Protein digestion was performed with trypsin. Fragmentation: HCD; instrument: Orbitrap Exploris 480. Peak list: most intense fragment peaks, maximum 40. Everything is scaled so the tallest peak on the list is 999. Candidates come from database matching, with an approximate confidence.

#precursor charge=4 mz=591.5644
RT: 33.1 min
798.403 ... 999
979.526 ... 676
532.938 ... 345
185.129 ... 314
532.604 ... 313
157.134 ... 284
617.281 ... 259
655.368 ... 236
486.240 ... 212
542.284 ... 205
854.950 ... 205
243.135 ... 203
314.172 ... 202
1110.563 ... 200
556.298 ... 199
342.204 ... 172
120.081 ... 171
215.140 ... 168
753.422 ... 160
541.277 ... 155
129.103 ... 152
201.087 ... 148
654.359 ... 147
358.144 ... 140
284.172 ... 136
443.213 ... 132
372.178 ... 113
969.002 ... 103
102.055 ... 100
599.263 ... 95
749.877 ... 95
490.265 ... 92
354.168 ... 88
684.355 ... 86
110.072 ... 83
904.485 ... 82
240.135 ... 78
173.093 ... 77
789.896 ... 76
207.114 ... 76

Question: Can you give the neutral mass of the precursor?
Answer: It is 2362.228 Da, since (m/z − 1.00728) × 4 gives that value.

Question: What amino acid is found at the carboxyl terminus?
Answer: K (lysine).

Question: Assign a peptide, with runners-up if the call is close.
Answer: IAELEVLPMEKMPEVIQEHK
Posterior probability: 99%

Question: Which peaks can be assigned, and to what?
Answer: 284.172 is y2 | 207.114 is y3²⁺ | 541.277 is y4 | 654.359 is y5 | 753.422 is y6 | 979.526 is y8 | 490.265 is y8²⁺ | 1110.563 is y9 | 684.355 is y11²⁺ | 749.877 is y12²⁺ | 798.403 is y13²⁺ | 532.604 is y13³⁺ | 854.950 is y14²⁺ | 904.485 is y15²⁺ | 969.002 is y16²⁺ | 185.129 is b2 | 314.172 is b3 | 556.298 is b5 | 655.368 is b6 | 129.103 is y1-H2O | 789.896 is y13-NH3²⁺ | 157.134 is a2 | 173.093 is int. AE-CO | 201.087 is int. AE | 215.140 is int. EL-CO | 243.135 is int. EL | 342.204 is int. LEV | 354.168 is int. ELE-H2O | 358.144 is int. PME | 372.178 is int. ELE | 443.213 is int. AELE | 486.240 is int. PMEK | 617.281 is int. PMEKM | 102.055 is E immonium | 110.072 is H immonium | 532.938 is y13³⁺ 13C